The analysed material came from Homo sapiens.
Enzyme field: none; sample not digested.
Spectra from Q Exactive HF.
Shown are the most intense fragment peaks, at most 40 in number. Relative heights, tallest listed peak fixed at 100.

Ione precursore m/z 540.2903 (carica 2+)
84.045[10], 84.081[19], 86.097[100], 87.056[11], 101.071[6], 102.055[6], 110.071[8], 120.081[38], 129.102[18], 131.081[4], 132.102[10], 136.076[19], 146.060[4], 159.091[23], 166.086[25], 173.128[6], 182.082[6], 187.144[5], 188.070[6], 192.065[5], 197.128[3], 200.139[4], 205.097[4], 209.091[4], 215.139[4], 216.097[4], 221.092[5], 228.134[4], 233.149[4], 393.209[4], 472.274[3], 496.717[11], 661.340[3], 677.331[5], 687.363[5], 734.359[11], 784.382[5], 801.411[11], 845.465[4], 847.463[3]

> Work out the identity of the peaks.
{"166.086": "y1", "393.209": "y3", "472.274": "b4", "687.363": "b6", "801.411": "b7", "228.134": "b4-NH3++", "784.382": "b7-NH3", "187.144": "int(TL-CO)", "197.128": "int(TL-H2O)", "215.139": "int(TL)", "216.097": "int(SQ)", "84.045": "immonium E-H2O", "84.081": "immonium K-NH3", "86.097": "immonium L/I", "87.056": "immonium N", "101.071": "immonium Q", "102.055": "immonium E", "120.081": "immonium F"}

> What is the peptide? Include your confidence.
KTLESQNLF 99%